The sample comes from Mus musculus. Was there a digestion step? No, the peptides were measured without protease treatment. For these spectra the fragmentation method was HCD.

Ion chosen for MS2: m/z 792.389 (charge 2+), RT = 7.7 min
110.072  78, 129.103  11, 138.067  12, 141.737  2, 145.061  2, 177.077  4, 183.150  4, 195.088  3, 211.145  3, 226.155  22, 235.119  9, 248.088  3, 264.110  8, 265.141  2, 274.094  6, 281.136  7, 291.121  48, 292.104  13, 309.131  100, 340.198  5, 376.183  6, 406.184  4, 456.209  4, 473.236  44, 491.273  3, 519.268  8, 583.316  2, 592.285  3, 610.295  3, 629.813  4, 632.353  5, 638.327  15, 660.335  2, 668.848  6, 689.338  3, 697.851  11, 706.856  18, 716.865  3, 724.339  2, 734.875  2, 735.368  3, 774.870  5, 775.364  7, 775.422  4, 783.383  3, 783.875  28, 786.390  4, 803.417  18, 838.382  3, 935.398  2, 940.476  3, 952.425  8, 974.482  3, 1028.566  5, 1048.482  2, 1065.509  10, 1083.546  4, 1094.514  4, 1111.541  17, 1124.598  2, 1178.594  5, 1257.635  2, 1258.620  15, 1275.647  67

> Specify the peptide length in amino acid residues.
Residues: 14.

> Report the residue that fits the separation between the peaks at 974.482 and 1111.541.
Delta = 137.059; match: histidine (H) (residue mass 137.059).

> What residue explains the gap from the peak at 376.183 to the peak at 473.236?
Gap: 97.053 | Match: proline (P) | Residue mass: 97.053

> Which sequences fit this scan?
NGHPILNNNHPKND - 99%

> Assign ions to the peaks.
[(110.072, "immonium H"), (183.150, "int PI-28"), (195.088, "int GH"), (211.145, "int PI"), (226.155, "int PK"), (235.119, "int HP"), (248.088, "y2"), (281.136, "a3"), (291.121, "b3-18"), (292.104, "b3-17"), (309.131, "b3"), (340.198, "int PKN"), (376.183, "y3"), (406.184, "b4"), (456.209, "y4-17"), (473.236, "y4"), (491.273, "a5"), (519.268, "b5"), (592.285, "y5-18"), (610.295, "y5"), (629.813, "y11-17^2"), (632.353, "b6"), (638.327, "y11^2"), (660.335, "b12-17^2"), (668.848, "b12^2"), (697.851, "y12-18^2"), (706.856, "y12^2"), (716.865, "b13-18^2"), (724.339, "y6"), (735.368, "y13^2"), (783.383, "precursor-18^2"), (783.875, "precursor-17^2"), (838.382, "y7"), (935.398, "y8-17"), (952.425, "y8"), (974.482, "b9"), (1048.482, "y9-17"), (1065.509, "y9"), (1083.546, "a10"), (1094.514, "b10-17"), (1111.541, "b10"), (1178.594, "y10"), (1257.635, "y11-18"), (1258.620, "y11-17"), (1275.647, "y11")]

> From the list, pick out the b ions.
b3, b4, b5, b6, b9, b10 and b12.